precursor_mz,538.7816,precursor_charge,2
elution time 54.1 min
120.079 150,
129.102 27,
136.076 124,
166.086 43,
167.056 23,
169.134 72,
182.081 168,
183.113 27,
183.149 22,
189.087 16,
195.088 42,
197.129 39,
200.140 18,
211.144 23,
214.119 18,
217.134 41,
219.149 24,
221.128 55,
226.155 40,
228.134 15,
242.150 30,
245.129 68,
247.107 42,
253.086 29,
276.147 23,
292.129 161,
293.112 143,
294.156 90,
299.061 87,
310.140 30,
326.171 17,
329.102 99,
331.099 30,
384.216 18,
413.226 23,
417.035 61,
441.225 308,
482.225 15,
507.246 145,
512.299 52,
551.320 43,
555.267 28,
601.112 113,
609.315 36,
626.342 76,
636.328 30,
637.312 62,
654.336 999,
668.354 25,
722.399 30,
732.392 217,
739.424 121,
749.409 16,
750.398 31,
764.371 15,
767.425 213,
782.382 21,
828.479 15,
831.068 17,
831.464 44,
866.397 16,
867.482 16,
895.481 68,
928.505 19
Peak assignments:
120.079 imm(F)
136.076 imm(Y)
182.081 y1
195.088 b2
200.140 NI-28 internal
214.119 VN internal
228.134 NI internal
242.150 IQ internal
276.147 b3-18
292.129 y2-18
293.112 y2-17
294.156 b3
310.140 y2
384.216 b7^2
441.225 b4
626.342 a6
637.312 b6-17
654.336 b6
739.424 a7
749.409 b7-18
750.398 b7-17
767.425 b7
867.482 a8
895.481 b8
Sequence: HGVFVNIQY - firm, 99%
Formula: C51H73N13O13
Calculated monoisotopic mass: 1075.5451 Da
Mass error: +3.3 ppm
Order not shown by the fragments: H1-G2, V5-N6

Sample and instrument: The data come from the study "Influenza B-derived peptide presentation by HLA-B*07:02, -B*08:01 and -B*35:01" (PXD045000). The sample was obtained from Homo sapiens. Conditions of this sample: strain: C1R.B*35:01; material: B-lymphoblastoid cells; genotype: transfected with HLA-B*35:01; treatment: uninfected; extract: HLA class I peptides immunopurified with W6/32 antibody; fraction: pool 2. No protease step here; the peptides were measured undigested. The mass spectrometer used for acquisition was Q Exactive.